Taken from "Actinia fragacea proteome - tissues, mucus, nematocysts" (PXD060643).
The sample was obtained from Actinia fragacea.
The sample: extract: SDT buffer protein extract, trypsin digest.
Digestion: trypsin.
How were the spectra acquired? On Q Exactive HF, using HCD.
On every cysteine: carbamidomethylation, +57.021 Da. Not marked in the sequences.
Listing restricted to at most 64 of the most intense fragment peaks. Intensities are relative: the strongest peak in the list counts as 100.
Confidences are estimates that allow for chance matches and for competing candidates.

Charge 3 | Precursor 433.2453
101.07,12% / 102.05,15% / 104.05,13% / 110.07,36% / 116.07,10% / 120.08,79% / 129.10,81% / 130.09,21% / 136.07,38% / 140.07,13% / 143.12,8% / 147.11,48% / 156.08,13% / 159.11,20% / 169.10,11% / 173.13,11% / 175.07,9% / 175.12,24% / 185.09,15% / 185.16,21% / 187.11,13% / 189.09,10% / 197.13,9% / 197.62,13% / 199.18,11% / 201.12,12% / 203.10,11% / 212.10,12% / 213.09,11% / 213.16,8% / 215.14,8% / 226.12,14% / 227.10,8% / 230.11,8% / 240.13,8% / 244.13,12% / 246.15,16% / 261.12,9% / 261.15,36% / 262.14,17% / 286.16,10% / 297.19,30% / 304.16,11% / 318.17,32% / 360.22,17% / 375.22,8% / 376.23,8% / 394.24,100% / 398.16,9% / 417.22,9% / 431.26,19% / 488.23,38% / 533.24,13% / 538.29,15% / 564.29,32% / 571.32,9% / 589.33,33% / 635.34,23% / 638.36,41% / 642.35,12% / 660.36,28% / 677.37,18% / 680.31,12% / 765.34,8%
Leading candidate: KPAPPFAGTAVNK, very strong
PTMs: none
Bonds covered: 9 of 12
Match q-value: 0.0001
From protein: thioredoxin-dependent peroxiredoxin (LOC116290923, A0A6P8HMN3)
Neutral mass: 1296.714 Da
Peptide ends: one end was not made by the enzyme
Order taken from the database: K1-A3, G8-T9
Peak annotations:
120.08: Imm-F
129.10: y1-H2O
130.09: y1-NH3
147.11: y1
169.10: int(PA)
197.62: b4++
212.10: int(AGT-H2O)
230.11: int(AGT)
244.13: y2-NH3
246.15: b5++
261.15: y2
286.16: y6-H2O++
297.19: b3
360.22: y3
376.23: b4-H2O
394.24: b4
431.26: y4
571.32: y6-H2O
589.33: y6
638.36: b6
642.35: y7-H2O
660.36: y7